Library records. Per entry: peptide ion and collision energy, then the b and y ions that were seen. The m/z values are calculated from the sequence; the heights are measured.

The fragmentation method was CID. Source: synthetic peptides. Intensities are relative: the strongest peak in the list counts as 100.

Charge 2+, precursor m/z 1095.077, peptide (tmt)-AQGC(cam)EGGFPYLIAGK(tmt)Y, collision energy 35
429.266 10 b2
486.287 8 b3
539.339 8 y2
596.361 34 y3
646.318 10 b4
667.398 59 y4
775.361 30 b5
780.482 30 y5
832.382 14 b6
889.404 36 b7
893.566 21 y6
944.977 3 y15^2
1004.540 99 b15^2
1036.472 94 b8
1056.629 6 y7
1133.525 3 b9
1153.682 100 y8
1296.588 25 b10
1300.750 12 y9
1357.772 10 y10
1409.672 33 b11
1414.793 33 y11
1522.756 40 b12
1543.836 7 y12
1593.793 22 b13
1650.815 6 b14
1703.866 3 y13
1760.888 10 y14
1888.947 4 y15

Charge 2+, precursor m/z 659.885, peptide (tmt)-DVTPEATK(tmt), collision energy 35
345.197 49 b1
376.276 17 y1
387.732 1 y5^2
444.266 31 b2
477.323 12 y2
545.313 74 b3
548.361 31 y3
642.366 14 b4
677.403 4 y4
771.409 27 b5
774.456 100 y5
842.446 8 b6
875.504 41 y6
943.493 6 b7
974.572 21 y7

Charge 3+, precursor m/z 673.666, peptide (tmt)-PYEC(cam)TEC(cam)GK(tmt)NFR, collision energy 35
322.187 6 y2
425.758 9 y5^2
436.230 9 y3
490.286 20 b2
505.774 83 y6^2
570.295 9 y7^2
619.329 94 b3
620.819 100 y8^2
700.834 46 y9^2
765.356 23 y10^2
779.360 17 b4
792.384 34 b9^2
793.488 6 y4
846.887 37 y11^2
849.405 57 b10^2
850.510 9 y5
880.407 14 b5
922.939 100 b11^2
1009.450 40 b6
1010.540 23 y6
1139.583 3 y7

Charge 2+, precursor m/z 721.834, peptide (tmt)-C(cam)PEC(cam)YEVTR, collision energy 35
276.167 1 y2
375.235 13 y3
390.201 42 b1
487.254 1 b2
504.278 2 y4
616.296 20 b3
667.341 6 y5
776.327 14 b4
827.372 20 y6
939.390 12 b5
956.414 3 y7
1053.467 100 y8
1068.433 32 b6
1167.501 15 b7
1268.549 10 b8

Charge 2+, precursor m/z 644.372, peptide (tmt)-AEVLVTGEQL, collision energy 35
260.160 11 y2
301.207 3 b1
389.203 2 y3
430.250 4 b2
446.225 9 y4
529.318 24 b3
547.272 43 y5
741.471 100 b5
759.425 5 y7
842.518 34 b6
858.493 1 y8
899.540 8 b7
987.536 1 y9
1028.583 28 b8
1156.641 1 b9